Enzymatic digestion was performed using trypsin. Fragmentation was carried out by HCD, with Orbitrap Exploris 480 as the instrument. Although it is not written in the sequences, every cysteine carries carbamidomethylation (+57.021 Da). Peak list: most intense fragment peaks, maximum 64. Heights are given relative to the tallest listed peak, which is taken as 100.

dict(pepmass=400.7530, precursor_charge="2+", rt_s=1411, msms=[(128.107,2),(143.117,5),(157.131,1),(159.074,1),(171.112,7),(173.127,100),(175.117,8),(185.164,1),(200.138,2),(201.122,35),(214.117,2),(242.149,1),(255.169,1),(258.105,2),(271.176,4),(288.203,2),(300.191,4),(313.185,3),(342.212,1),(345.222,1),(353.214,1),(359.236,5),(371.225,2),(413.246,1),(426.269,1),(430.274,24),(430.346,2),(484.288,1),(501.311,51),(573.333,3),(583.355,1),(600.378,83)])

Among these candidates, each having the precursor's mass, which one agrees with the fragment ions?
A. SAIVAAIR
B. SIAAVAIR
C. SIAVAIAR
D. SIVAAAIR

Select D (SIVAAAIR). Per candidate, the matched b and y ions number 6 for A, 5 for B, 6 for C and 9 for D.

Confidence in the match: near certain
Peak annotations: 175.117 is y1, 288.203 is y2, 359.236 is y3, 430.274 is y4, 501.311 is y5, 600.378 is y6, 201.122 is b2, 300.191 is b3, 371.225 is b4, 271.176 is y2-NH3, 342.212 is y3-NH3, 413.246 is y4-NH3, 484.288 is y5-NH3, 583.355 is y6-NH3, 353.214 is b4-H2O, 173.127 is a2, 143.117 is int(VA-CO), 171.112 is int(VA), 214.117 is int(AAA), 242.149 is int(VAA), 313.185 is int(VAAA)